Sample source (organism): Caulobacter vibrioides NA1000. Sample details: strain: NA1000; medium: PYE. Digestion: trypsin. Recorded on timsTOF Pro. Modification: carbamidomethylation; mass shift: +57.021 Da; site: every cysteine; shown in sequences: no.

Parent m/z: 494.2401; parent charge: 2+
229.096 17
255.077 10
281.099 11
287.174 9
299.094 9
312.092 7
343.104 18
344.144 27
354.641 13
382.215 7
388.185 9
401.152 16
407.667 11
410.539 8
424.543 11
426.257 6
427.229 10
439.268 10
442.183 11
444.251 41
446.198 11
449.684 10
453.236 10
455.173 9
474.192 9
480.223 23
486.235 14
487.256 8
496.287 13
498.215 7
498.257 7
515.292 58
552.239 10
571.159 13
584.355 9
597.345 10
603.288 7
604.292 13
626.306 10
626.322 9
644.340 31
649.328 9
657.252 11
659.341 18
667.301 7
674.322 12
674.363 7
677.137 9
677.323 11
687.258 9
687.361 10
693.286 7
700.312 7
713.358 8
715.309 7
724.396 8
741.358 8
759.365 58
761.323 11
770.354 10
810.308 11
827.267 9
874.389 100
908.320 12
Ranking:
- LDDEAPTAR (prob. 99%)
Mods: none | Calculated mass: 986.4669 Da | Precursor error: -1.3 ppm | Share of listed intensity explained: 39% | Backbone bonds with an ion: 5 of 8 | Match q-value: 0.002 | From protein: HemY domain membrane protein (CCNA_00073, A0A0H3C3P8) | Measured neutral mass: 986.466 Da | Specificity: one end was not made by the enzyme | Order not shown by the fragments: P6-R9
Ion assignments:
344.144 → b3
427.229 → y4-NH3
444.251 → y4
455.173 → b4-H2O
498.257 → y5-NH3
515.292 → y5
626.322 → y6-H2O
644.340 → y6
741.358 → y7-H2O
759.365 → y7
874.389 → y8